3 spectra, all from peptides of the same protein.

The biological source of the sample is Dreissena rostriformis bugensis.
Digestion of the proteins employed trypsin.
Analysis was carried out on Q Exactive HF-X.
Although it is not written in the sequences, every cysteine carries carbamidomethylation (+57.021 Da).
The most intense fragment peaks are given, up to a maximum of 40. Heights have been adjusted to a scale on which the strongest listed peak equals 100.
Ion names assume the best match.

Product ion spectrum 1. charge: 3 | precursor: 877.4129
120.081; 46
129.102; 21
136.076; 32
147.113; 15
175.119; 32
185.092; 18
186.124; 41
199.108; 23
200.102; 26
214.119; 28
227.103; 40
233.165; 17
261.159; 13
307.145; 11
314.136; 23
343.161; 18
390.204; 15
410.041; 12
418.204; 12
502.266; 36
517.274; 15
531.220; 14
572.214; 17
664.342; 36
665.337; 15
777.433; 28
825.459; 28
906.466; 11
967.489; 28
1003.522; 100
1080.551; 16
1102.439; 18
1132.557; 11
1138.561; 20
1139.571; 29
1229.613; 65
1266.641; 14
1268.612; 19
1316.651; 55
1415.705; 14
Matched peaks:
m/z 175.119: y1
m/z 418.204: y3
m/z 517.274: y4
m/z 664.342: y5
m/z 777.433: y6
m/z 906.466: y7
m/z 1003.522: y8
m/z 502.266: y8(2+)
m/z 1132.557: y9
m/z 1229.613: y10
m/z 1316.651: y11
m/z 1415.705: y12
m/z 214.119: b2
m/z 343.161: b3
m/z 531.220: b5
m/z 1102.439: b10
m/z 186.124: a2
m/z 185.092: int SP
m/z 199.108: int PE-CO
m/z 227.103: int PE
m/z 233.165: int IF-CO
m/z 261.159: int IF
m/z 314.136: int SPE
m/z 390.204: int EIF
m/z 120.081: imm. F
Possible peptides:
* NVEGMGPCEQLVSPEPEIFVQDR [99%]

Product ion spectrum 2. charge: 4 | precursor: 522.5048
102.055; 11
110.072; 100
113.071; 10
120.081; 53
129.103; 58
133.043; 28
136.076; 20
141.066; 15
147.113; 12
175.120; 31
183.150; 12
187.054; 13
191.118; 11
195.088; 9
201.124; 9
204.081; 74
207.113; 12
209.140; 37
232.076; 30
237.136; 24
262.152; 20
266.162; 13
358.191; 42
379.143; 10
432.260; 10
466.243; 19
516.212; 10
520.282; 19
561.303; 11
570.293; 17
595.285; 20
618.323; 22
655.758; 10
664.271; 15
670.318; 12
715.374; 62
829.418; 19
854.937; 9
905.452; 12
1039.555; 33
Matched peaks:
m/z 175.120: y1
m/z 432.260: y3
m/z 561.303: y4
m/z 618.323: y5
m/z 715.374: y6
m/z 358.191: y6(2+)
m/z 829.418: y7
m/z 1039.555: y9
m/z 520.282: y9(2+)
m/z 854.937: y15(2+)
m/z 570.293: y15(3+)
m/z 232.076: b2
m/z 379.143: b3
m/z 595.285: b16(3+)
m/z 133.043: a1
m/z 204.081: a2
m/z 266.162: int HK
m/z 102.055: imm. E
m/z 110.072: imm. H
m/z 120.081: imm. F
Possible peptides:
* CAFSTTDHKPINPGEKER [99%]

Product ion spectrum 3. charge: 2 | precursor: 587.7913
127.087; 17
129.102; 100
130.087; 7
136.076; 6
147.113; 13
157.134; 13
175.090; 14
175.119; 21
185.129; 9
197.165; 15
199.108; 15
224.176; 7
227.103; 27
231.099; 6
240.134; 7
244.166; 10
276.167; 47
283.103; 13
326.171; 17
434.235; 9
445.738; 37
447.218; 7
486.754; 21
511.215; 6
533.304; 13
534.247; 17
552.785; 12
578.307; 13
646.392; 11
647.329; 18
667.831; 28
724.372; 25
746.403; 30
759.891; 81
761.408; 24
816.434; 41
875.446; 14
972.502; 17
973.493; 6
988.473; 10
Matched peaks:
m/z 147.113: y1
m/z 447.218: y4
m/z 534.247: y5
m/z 647.329: y6
m/z 746.403: y7
m/z 875.446: y8
m/z 972.502: y9
m/z 486.754: y9(2+)
m/z 129.102: y1-H2O
m/z 130.087: y1-NH3
m/z 175.090: a2
Possible peptides:
* AMPEVLSGQDK [99%]

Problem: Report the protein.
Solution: PPM-type phosphatase domain-containing protein (DPMN_093680, A0A9D4L4B5, Dreissena polymorpha).

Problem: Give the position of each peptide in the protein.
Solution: AMPEVLSGQDK (119-129), CAFSTTDHKPINPGEKER (162-179), NVEGMGPCEQLVSPEPEIFVQDR (209-231).

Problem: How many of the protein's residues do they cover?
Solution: Coverage 13% (52/394 residues).